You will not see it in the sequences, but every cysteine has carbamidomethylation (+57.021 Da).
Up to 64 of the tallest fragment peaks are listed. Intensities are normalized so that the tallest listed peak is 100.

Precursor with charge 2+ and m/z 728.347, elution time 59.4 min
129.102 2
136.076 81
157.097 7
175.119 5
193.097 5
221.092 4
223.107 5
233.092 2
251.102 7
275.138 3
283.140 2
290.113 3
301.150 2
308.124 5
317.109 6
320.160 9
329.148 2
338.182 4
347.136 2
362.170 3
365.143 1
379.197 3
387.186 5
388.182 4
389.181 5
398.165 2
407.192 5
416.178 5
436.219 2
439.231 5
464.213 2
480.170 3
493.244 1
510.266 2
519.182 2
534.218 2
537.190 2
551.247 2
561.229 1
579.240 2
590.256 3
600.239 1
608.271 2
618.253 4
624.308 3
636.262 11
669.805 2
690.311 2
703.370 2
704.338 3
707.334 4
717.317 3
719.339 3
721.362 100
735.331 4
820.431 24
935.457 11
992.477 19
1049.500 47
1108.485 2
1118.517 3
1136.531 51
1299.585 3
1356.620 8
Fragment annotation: 175.12 y(1), 338.18 y(2), 439.23 y(3), 510.27 y(4), 624.31 y(5), 721.36 y(6), 820.43 y(7), 935.46 y(8), 992.48 y(9), 1049.50 y(10), 1136.53 y(11), 1299.59 y(12), 1356.62 y(13), 157.10 b(2), 320.16 b(3), 407.19 b(4), 464.21 b(5), 636.26 b(7), 735.33 b(8), 1118.52 b(12), 493.24 y(4)-NH3, 704.34 y(6)-NH3, 669.81 y(13)-H2O^2, 389.18 b(4)-H2O, 618.25 b(7)-H2O, 717.32 b(8)-H2O, 129.10 a(2), 379.20 a(4), 436.22 a(5), 608.27 a(7), 707.33 a(8), 719.34 precursor-H2O^2, 193.10 internal GY-CO, 221.09 internal GY, 223.11 internal YS-CO, 233.09 internal YS-H2O, 251.10 internal YS, 283.14 internal PNA, 290.11 internal GYS-H2O, 308.12 internal GYS, 317.11 internal SGGD, 365.14 internal GYSG, 136.08 Imm-Y
Sequences that fit:
1. VGYSGGDVPNATYR | confident
Modified residues: none | Molecular formula: C63H94N18O22 | Backbone bonds with an ion: 13 of 13 | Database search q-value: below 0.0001 | Order taken from the database: none

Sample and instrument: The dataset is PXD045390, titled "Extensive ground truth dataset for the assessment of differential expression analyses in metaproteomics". The sample was digested using trypsin. Which instrument and fragmentation? Orbitrap Exploris 480 and HCD.